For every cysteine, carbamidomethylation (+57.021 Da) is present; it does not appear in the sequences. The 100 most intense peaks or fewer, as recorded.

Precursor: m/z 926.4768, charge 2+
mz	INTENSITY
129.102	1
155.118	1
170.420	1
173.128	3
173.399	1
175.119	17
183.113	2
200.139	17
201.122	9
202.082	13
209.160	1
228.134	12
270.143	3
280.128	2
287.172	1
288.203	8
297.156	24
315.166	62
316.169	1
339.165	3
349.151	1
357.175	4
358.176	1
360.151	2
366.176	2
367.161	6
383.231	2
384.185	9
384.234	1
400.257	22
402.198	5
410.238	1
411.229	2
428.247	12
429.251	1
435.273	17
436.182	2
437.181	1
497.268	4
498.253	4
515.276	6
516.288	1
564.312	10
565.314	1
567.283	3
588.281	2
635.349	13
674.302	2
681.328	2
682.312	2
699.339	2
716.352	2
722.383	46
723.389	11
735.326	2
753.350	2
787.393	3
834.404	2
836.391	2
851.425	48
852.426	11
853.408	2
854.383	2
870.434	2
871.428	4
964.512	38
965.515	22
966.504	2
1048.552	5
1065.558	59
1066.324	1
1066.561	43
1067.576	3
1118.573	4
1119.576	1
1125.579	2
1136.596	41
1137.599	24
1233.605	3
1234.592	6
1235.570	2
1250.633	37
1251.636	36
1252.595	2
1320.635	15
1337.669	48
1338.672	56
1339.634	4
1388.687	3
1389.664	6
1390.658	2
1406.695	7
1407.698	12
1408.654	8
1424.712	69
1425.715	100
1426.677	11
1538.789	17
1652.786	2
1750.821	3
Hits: {"LSNLSSNATLESAEFIR": "high"}
Modified residues: none | Calculated mass: 1850.9374 Da | Share of listed intensity explained: 86% | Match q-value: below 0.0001 | Species: Sordaria macrospora | Precursor neutral mass: 1850.939 Da | Order not shown by the fragments: L1-S2
Ion assignments: y1 at 175.12, y2 at 288.20, y3 at 435.27, y4 at 564.31, y5 at 635.35, y6 at 722.38, y7 at 851.43, y8 at 964.51, y9 at 1065.56, y10 at 1136.60, y11 at 1250.63, y12 at 1337.67, y13 at 1424.71, b2 at 201.12, b3 at 315.17, b4 at 428.25, b5 at 515.28, b7 at 716.35, b8 at 787.39, y7-NH3 at 834.40, y10-H2O at 1118.57, y11-NH3 at 1233.61, y12-NH3 at 1320.64, y13-H2O at 1406.70, b2-H2O at 183.11, b3-H2O at 297.16, b4-H2O at 410.24, b4-NH3 at 411.23, b5-H2O at 497.27, b5-NH3 at 498.25, b7-NH3 at 699.34, b9-H2O at 870.43, b9-NH3 at 871.43, a2 at 173.13, a3 at 287.17, a4 at 400.26, NL-CO internal at 200.14, SN internal at 202.08, NL internal at 228.13, SSNA internal at 360.15, SNLS internal at 402.20, b3 13C at 316.17, b4 13C at 429.25, y4 13C at 565.31, y6 13C at 723.39, y7 13C at 852.43, y8 13C at 965.52, y9 13C at 1066.56, y10-H2O 13C at 1119.58, y10 13C at 1137.60, y11 13C at 1251.64, y12 13C at 1338.67, y13 13C at 1425.72

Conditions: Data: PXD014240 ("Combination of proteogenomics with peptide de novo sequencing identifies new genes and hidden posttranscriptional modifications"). The origin of the sample is Sordaria macrospora. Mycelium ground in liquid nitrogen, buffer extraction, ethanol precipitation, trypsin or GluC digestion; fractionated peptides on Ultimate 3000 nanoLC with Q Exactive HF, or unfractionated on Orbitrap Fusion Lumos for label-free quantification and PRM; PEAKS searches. Experimental condition: strain: R19027 (wild type); genotype: wild type; genome: PRJNA391581; material: mycelium; time: 7 days; medium: BMM liquid medium; method: trypsin digestion, pH 8. Enzyme: trypsin.